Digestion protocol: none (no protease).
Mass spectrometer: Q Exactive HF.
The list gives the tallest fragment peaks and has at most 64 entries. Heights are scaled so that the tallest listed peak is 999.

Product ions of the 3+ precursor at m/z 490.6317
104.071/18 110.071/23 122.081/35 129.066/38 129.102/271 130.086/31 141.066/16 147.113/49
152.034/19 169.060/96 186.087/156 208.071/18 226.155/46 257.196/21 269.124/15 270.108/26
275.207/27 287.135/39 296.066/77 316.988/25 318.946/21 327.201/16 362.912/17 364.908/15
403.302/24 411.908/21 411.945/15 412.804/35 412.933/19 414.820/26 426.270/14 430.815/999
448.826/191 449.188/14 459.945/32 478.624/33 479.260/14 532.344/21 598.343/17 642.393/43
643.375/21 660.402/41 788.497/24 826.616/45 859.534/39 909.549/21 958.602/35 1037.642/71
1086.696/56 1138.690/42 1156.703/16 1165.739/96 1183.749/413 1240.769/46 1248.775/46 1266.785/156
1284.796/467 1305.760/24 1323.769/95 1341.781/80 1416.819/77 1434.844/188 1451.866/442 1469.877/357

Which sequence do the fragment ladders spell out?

The precursor at m/z 490.6317 with charge 3+ has a neutral mass of 1468.873 Da.

Reading the y ions from the C-terminus, with water plus a proton (19.018) as the start:
y1 147.113: +128.095 = K
y2 275.207: +128.094 = K
y3 403.302: +128.095 = K
y4 532.344: +129.042 = E
y5 660.402: +128.058 = Q
y6 788.497: +128.095 = K
y7 859.534: +71.037 = A
y8 958.602: +99.068 = V
y9 1086.696: +128.094 = K
y10 1183.749: +97.053 = P
y11 1284.796: +101.047 = T
From the final y ion to the full peptide (MH+): 185.08 = tentatively A + N, or G + Q, order unknown

In the b series, reading runs from the N-terminus and begins at a proton (1.007):
b2 186.087: +185.080 = tentatively A + N, or G + Q, order unknown
b3 287.135: +101.048 = T
b ion 1323.769: +1036.634 = a stretch that the mass alone does not identify
From the last b ion to the whole peptide (MH+, less water): 128.10 = K

Partial sequence: [185.080]TPKVAKQEKKK.

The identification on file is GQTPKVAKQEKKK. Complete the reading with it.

185.080: GQ, 185.080 by calculation
The peptide's calculated mass is 1468.873 Da.

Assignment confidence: secure, 99%
Ion assignments:
- 129.102: y1-H2O
- 130.086: y1-NH3
- 147.113: y1
- 169.060: b2-NH3
- 186.087: b2
- 257.196: y2-H2O
- 269.124: b3-H2O
- 270.108: b3-NH3
- 275.207: y2
- 287.135: b3
- 327.201: internal TPK
- 403.302: y3
- 426.270: internal TPKV
- 532.344: y4
- 598.343: b11^2+
- 642.393: y5-H2O
- 643.375: y5-NH3
- 660.402: y5
- 788.497: y6
- 859.534: y7
- 958.602: y8
- 1086.696: y9
- 1165.739: y10-H2O
- 1183.749: y10
- 1266.785: y11-H2O
- 1284.796: y11
- 1305.760: b12-H2O
- 1323.769: b12
- 1469.877: p